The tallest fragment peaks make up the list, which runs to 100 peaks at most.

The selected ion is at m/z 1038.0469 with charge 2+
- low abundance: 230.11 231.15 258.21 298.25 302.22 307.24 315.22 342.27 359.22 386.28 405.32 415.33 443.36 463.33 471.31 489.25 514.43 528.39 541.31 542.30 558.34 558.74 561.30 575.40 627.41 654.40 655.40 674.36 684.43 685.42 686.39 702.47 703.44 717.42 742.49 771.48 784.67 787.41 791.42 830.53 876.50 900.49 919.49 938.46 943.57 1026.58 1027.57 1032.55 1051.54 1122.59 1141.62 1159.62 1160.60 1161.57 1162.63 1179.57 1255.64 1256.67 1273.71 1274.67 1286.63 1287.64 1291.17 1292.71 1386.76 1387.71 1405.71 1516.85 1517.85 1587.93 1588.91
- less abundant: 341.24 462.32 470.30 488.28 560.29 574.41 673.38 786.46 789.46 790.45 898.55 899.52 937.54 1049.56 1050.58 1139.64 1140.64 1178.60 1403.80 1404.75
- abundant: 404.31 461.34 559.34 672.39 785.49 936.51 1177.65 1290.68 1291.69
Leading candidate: [Carbamyl]-DVTEALILQLFSQIGPC[Carbamidomethyl]K (confidence 85%)
Modified residues: carbamylation on the N-terminus and carbamidomethylation on C17
Calculated mass: 2074.0769 Da
Explained intensity: 86%
Bond coverage: 15 of 17
Neutral mass: 2074.079 Da
Identified fragments:
258.21 b2
307.24 y2
341.24 b3-H2O
359.22 b3
404.31 y3
405.32 y3+i
443.36 y4-H2O
461.34 y4
462.32 y4+i
470.30 b4-H2O
471.31 b4-H2O+i
488.28 b4
489.25 b4+i
541.31 b5-H2O
542.30 b5-H2O+i
559.34 b5
560.29 b5+i
574.41 y5
575.40 y5+i
672.39 b6
673.38 b6+i
685.42 y6-NH3
686.39 y6-NH3+i
702.47 y6
703.44 y6+i
785.49 b7
786.46 b7+i
789.46 y7
790.45 y7+i
898.55 b8
899.52 b8+i
936.51 y8
937.54 y8+i
1026.58 b9
1027.57 b9+i
1049.56 y9
1050.58 y9+i
1139.64 b10
1140.64 b10+i
1159.62 y10-H2O
1160.60 y10-NH3
1161.57 y10-NH3+i
1177.65 y10
1178.60 y10+i
1273.71 y11-NH3
1274.67 y11-NH3+i
1286.63 b11
1287.64 b11+i
1290.68 y11
1403.80 y12
1516.85 y13
1517.85 y13+i

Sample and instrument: Sample species: Homo sapiens. Digestion was done with trypsin. Spectra from Orbitrap Fusion Lumos, fragmentation method HCD. MS2 resolution: low (0.5 m/z tolerance).